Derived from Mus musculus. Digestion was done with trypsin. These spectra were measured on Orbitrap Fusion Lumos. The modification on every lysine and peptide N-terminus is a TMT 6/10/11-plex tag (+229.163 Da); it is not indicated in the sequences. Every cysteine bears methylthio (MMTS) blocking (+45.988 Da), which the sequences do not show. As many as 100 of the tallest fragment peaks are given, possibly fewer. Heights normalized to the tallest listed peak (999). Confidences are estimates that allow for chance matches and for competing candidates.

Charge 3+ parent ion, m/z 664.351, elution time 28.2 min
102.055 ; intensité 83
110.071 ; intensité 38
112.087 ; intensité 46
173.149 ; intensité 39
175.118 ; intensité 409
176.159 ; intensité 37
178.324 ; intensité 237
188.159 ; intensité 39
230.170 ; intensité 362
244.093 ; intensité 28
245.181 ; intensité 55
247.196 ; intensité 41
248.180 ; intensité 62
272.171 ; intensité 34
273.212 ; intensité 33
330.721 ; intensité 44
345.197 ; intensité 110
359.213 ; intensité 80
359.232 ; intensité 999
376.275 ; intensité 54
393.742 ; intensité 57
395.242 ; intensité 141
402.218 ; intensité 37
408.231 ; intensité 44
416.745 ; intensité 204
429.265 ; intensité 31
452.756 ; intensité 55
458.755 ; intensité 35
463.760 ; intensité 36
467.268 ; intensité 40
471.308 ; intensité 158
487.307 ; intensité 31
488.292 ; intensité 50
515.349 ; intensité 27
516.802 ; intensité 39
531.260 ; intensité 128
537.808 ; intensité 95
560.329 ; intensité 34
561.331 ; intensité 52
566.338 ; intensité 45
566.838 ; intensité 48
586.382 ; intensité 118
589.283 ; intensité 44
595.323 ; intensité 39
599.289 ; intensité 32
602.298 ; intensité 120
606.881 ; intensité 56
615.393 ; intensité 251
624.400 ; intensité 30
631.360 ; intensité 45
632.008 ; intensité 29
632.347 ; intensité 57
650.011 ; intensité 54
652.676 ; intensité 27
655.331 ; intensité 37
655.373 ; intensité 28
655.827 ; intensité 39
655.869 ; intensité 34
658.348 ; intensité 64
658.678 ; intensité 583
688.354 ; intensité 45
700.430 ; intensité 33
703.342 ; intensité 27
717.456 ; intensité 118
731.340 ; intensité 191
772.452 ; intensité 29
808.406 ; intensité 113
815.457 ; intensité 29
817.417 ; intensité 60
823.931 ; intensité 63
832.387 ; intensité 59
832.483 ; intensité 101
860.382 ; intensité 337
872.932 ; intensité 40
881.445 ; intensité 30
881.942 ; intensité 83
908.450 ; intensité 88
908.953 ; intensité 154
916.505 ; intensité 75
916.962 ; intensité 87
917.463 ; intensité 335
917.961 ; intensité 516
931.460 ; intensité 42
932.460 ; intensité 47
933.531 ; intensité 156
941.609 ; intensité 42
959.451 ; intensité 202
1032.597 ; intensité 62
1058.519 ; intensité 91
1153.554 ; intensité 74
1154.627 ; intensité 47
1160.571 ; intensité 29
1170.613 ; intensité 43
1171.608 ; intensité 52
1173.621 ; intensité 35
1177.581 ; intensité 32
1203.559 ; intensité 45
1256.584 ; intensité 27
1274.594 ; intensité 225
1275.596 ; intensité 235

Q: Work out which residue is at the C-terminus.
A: Arginine (R).

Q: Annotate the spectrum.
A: y1 +R 175.12, y3++ +KQ 330.72, y4 +G 717.46, y4++ 359.23, y5 +N[+0.9840] 832.48, y5++ 416.75, y6 +T 933.53, y6++ 467.27, y7 +V 1032.60, y7++ 516.80, y8++ +V 566.34, y13++ 823.93, b1 +D 345.20, b2 +G 402.22, b3 +E 531.26, b4 +A 602.30, b5 +E 731.34, b6 +E 860.38, b7 +V 959.45, b8 +V 1058.52, b10 +TN[+0.9840] 1274.59, y4-NH3 700.43, y5-NH3 815.46, y5-NH3++ 408.23, y6-NH3 916.51, y6-NH3++ 458.76, b10-H2O 1256.58, a5 703.34, a6 832.39, a7 931.46, p-H2O+++ 658.35, p-NH3+++ 658.68, int(TN[+0.9840]GK) 631.36, immonium E 102.06, immonium R-NH3 112.09, tag ion 230.17, y8++ M+1 566.84, a7 M+1 932.46, b10 M+1 1275.60

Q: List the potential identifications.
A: DGEAEEVVTN[+0.9840]GKQR [very strong]

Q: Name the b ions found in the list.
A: b1, b2, b3, b4, b5, b6, b7, b8 and b10.

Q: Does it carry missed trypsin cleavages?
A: 1 (after K12).

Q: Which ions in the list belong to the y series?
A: y1, y3, y4, y5, y6, y7, y8 and y13.